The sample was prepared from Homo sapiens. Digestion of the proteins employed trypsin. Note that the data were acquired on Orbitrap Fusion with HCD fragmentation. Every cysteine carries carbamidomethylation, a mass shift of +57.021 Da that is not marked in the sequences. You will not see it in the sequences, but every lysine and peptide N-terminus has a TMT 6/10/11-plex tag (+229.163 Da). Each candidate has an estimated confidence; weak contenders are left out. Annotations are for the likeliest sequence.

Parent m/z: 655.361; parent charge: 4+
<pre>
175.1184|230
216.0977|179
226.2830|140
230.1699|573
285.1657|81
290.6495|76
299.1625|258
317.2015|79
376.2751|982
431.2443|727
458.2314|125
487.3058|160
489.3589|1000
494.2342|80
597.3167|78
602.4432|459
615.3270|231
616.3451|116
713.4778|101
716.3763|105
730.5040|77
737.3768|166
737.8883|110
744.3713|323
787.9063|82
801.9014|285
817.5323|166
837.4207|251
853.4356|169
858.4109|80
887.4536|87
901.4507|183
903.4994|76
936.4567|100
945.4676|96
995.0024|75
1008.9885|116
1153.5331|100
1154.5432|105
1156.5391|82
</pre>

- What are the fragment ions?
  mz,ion
216.0977,internal QS
230.1699,intact tag
317.2015,b(1)+
376.2751,y(1)+
431.2443,b(2)+
487.3058,internal EK
489.3589,y(2)+
597.3167,b(4)-H2O+
602.4432,y(3)+
615.3270,b(4)+
616.3451,internal EEK
713.4778,y(4)-NH3+
716.3763,a(5)+
730.5040,y(4)+
737.3768,b(9)++
744.3713,b(5)+
801.9014,b(10)++
817.5323,y(5)+
837.4207,b(11)++
858.4109,b(6)+
901.4507,b(12)++
936.4567,b(13)-NH3++
1008.9885,b(14)++

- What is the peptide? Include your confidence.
  SNPSENEEKEAQSQLIK 99%

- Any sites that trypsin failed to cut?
  The missed-cleavage count is 1, with no cut after K9.

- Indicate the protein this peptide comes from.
  DnaJ homolog subfamily C member 3 (DNAJC3, Q13217), residues 134 to 150.

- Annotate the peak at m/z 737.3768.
  The peak at m/z 737.3768 belongs to b(9)++, i.e. the first 9 residues (SNPSENEEK), charge 2+.